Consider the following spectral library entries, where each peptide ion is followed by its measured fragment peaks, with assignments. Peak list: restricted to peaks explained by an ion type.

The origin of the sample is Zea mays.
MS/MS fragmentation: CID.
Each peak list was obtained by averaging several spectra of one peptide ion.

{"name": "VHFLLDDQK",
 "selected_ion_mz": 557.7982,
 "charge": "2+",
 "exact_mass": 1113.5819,
 "ms2": [[237.130, 231, "b2"], [257.158, 79, "y2-H2O"], [258.140, 109, "y2-NH3"], [261.156, 45, "int(FL)"], [275.165, 96, "y2"], [285.129, 86, "int(HF)"], [373.168, 40, "y3-NH3"], [384.197, 240, "b3"], [390.191, 139, "y3"], [469.285, 55, "a4"], [497.279, 141, "b4"], [505.217, 165, "y4"], [508.256, 452, "y8^2"], [610.364, 99, "b5"], [618.299, 351, "y5"], [714.352, 56, "y6-NH3"], [725.389, 104, "b6"], [731.380, 493, "y6"], [840.415, 202, "b7"], [860.441, 60, "y7-H2O"], [861.428, 97, "y7-NH3"], [878.449, 999, "y7"], [1015.505, 67, "y8"]]}
Estimated confidence: high, 99%

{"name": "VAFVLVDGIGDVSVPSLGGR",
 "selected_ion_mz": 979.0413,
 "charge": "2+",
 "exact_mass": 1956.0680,
 "ms2": [[289.156, 70, "y3"], [318.176, 131, "b3"], [389.248, 65, "a4"], [417.242, 146, "b4"], [431.259, 115, "int(AFVL)"], [502.330, 85, "a5"], [530.325, 330, "b5"], [586.321, 999, "y6"], [629.392, 261, "b6"], [685.388, 131, "y7"], [744.418, 191, "b7"], [772.419, 315, "y8"], [801.438, 202, "b8"], [871.489, 104, "y9"], [886.529, 77, "a9"], [914.520, 230, "b9"], [970.023, 62, "prec-H2O^2"], [971.543, 65, "b10"], [986.511, 108, "y10"], [1043.535, 428, "y11"], [1086.569, 56, "b11"], [1156.615, 57, "y12"], [1185.633, 58, "b12"], [1186.638, 70, "b12 iso1"], [1213.637, 131, "y13"], [1328.662, 128, "y14"], [1427.730, 89, "y15"]]}
Estimated confidence: high, 99%

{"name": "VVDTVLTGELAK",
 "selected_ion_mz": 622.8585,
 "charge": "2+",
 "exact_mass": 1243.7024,
 "ms2": [[171.147, 56, "a2"], [199.141, 71, "b2"], [314.162, 67, "b3"], [397.198, 252, "b4-H2O"], [398.196, 55, "b4-H2O iso1"], [415.210, 172, "b4"], [416.220, 91, "b4 iso1"], [429.228, 78, "int(DTVL)"], [442.261, 72, "y4-H2O"], [496.270, 75, "b5-H2O"], [514.275, 132, "b5"], [517.287, 130, "y5"], [518.299, 69, "y5 iso1"], [523.787, 45, "y10^2"], [601.299, 40, "y6-NH3"], [613.837, 90, "prec-H2O^2"], [618.333, 262, "y6"], [731.418, 999, "y7"], [785.430, 74, "b8"], [830.486, 266, "y8"], [931.530, 204, "y9"], [932.534, 225, "y9 iso1"], [1028.556, 97, "y10-H2O"], [1046.555, 733, "y10"]]}
Estimated confidence: high, 99%

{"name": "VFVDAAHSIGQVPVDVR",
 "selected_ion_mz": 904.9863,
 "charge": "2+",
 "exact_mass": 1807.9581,
 "ms2": [[274.182, 608, "y2"], [532.269, 183, "b5"], [585.327, 999, "y5"], [603.305, 297, "b6"], [603.822, 549, "y11^2"], [674.861, 301, "y13^2"], [684.395, 251, "y6"], [712.367, 306, "a7"], [732.374, 325, "y14^2"], [740.361, 704, "b7"], [781.907, 449, "y15^2"], [827.395, 447, "b8"], [869.471, 837, "y8"], [895.964, 319, "prec-H2O^2"], [896.465, 524, "prec-NH3^2"], [940.480, 405, "b9"], [982.555, 344, "y9"], [983.561, 355, "y9 iso1"], [1069.583, 536, "y10"], [1125.556, 156, "b11"], [1206.645, 233, "y11"], [1207.645, 282, "y11 iso1"], [1224.627, 360, "b12"]]}
Estimated confidence: high, 99%

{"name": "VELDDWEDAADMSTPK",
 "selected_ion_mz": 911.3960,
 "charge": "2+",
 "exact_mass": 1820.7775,
 "ms2": [[229.114, 541, "b2"], [244.163, 463, "y2"], [327.194, 163, "y3-H2O"], [345.209, 273, "y3"], [457.219, 286, "b4"], [554.239, 242, "b5-H2O"], [572.250, 839, "b5"], [678.299, 469, "y6"], [731.343, 319, "y7-H2O"], [749.335, 544, "y7"], [758.328, 689, "b6"], [788.324, 268, "y14-H2O^2"], [797.338, 619, "y14^2"], [820.378, 319, "y8"], [887.368, 439, "b7"], [902.380, 418, "prec-H2O^2"], [902.887, 753, "prec-NH3^2"], [935.407, 705, "y9"], [1002.388, 245, "b8"], [1064.442, 999, "y10"], [1073.443, 179, "b9"], [1144.471, 191, "b10"], [1250.527, 350, "y11"], [1365.554, 239, "y12"]]}
Estimated confidence: high, 99%

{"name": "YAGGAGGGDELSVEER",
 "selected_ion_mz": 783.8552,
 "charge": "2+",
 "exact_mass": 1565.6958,
 "ms2": [[349.144, 233, "b4"], [392.186, 369, "a5"], [420.180, 344, "b5"], [433.197, 357, "y3"], [449.207, 179, "a6"], [477.201, 184, "b6"], [532.264, 266, "y4"], [534.222, 147, "b7"], [574.257, 164, "y11^2"], [609.775, 160, "y12^2"], [619.295, 816, "y5"], [638.285, 191, "y13^2"], [657.789, 178, "y14-H2O^2"], [666.795, 963, "y14^2"], [702.313, 420, "y15^2"], [706.269, 164, "b9"], [732.378, 417, "y6"], [774.840, 459, "prec-H2O^2"], [835.310, 169, "b10"], [861.419, 346, "y7"], [948.393, 185, "b11"], [976.444, 232, "y8"], [1033.465, 361, "y9"], [1090.486, 449, "y10"], [1147.507, 999, "y11"], [1218.544, 221, "y12"], [1275.564, 140, "y13"], [1332.587, 231, "y14"]]}
Estimated confidence: high, 99%